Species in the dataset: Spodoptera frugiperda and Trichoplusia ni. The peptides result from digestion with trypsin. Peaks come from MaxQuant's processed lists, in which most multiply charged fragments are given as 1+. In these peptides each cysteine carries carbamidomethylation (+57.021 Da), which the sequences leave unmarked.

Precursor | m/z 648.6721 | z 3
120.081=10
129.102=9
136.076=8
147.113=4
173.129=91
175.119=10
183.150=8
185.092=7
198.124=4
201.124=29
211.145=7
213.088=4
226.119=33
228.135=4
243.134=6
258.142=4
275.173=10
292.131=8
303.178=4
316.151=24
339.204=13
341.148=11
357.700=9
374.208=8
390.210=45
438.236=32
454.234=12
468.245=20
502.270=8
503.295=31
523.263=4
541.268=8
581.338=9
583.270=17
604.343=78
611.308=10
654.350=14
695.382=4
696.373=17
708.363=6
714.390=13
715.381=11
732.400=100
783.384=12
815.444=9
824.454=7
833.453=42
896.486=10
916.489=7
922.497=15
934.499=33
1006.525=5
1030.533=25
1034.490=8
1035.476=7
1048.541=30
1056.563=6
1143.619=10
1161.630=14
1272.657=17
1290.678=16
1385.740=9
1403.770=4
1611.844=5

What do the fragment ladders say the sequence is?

In neutral form, the 3+ precursor at m/z 648.6721 has a mass of 1942.994 Da.

From the C-terminus, the y series, with water plus one proton (19.018) as its origin:
y1 175.119: +156.101 = R
y2 303.178: +128.059 = Q
y3 390.210: +87.032 = S
y4 503.295: +113.085 = L/I
y5 604.343: +101.048 = T
y6 732.400: +128.057 = Q
y7 833.453: +101.053 = T
y8 934.499: +101.046 = T
y9 1048.541: +114.042 = N
y10 1161.630: +113.089 = L/I
y11 1290.678: +129.048 = E
y12 1403.770: +113.092 = L/I
From the last y ion to the intact peptide (MH+): 540.23 = a gap, left open

b ions, from the N-terminus, starting at a proton (1.007):
b2 201.124: +200.117 = tentatively L/I + S, or T + V, order unknown
b3 316.151: +115.027 = D
b5 541.268: +225.117 = tentatively P + Q, order unknown
b6 654.350: +113.082 = L/I
b7 783.384: +129.034 = E
b8 896.486: +113.102 = L/I

Reading, N- to C-terminus: [200.117 Da]D[225.117 Da]LELNTTQTLSQR (unresolved stretches are given as masses). L = Leu or Ile.

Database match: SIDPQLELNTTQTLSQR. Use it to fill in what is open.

SI weighs 200.116, for the gap of 200.117.
PQ weighs 225.111, for the gap of 225.117.
Its calculated mass is 1942.996 Da, and the precursor gives 1942.994.

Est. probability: 99%
Fragment matches:
y6 732.40
a2 173.13
y5 604.34
y3 390.21
y7 833.45
y8 934.50
internal-PQ 226.12
y4 503.30
y9 1048.54
b2 201.12
y9-H2O 1030.53
b3 316.15
internal-PQLE 468.25
y11-H2O 1272.66
y11 1290.68
b6 654.35
y10 1161.63
internal-PQL 339.20
y6-H2O 714.39
b7 783.38
y6-NH3 715.38
internal-DPQ 341.15
b8 896.49
y10-H2O 1143.62
y1 175.12
y12-H2O 1385.74
y6-H2O^2 357.70
y7-H2O 815.44
b5 541.27
y8-H2O 916.49
internal-DP-CO 185.09
internal-LE 243.13
y14-NH3 1611.84
internal-LN 228.14
y2 303.18
internal-DP 213.09
internal-PQ-CO 198.12
y12 1403.77